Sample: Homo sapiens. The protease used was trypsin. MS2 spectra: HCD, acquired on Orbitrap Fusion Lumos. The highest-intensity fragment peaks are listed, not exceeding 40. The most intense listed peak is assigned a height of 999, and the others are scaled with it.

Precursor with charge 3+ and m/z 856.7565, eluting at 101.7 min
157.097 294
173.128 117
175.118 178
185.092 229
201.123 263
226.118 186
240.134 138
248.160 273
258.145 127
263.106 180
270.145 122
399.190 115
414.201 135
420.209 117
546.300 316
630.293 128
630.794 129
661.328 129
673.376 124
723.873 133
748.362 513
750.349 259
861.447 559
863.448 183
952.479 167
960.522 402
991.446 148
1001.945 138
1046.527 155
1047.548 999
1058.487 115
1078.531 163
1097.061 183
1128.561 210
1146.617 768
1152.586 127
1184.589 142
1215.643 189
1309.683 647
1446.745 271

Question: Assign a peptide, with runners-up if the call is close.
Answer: SPQTYM[+15.9949]DGLLHYVSVISDNSGLR
How sure: confident

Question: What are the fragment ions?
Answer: a2 = 157.097; internal IS-CO = 173.128; y1 = 175.118; b2 = 185.092; internal IS = 201.123; internal PQ = 226.118; internal SGL-H2O = 240.134; internal SGL = 258.145; b4 = 414.201; y5 = 546.300; b11^2 = 630.293; b11^2 13C = 630.794; y6 = 661.328; y13^2 = 723.873; y7 = 748.362; y8 = 861.447; y9 = 960.522; y10 = 1047.548; y20^2 = 1128.561; y11 = 1146.617; y12 = 1309.683; y13 = 1446.745

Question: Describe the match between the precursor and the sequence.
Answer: Theory gives m/z 856.7515; the error is then +5.9 ppm.

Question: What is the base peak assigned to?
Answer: The identity of the m/z 1047.548 peak is y10: the last 10 residues (SVISDNSGLR), charge 1+.

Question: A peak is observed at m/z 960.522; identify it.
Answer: The ion at m/z 960.522 is y9, corresponding to the last 9 residues (VISDNSGLR), charge 1+.

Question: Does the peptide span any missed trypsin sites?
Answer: No site was missed.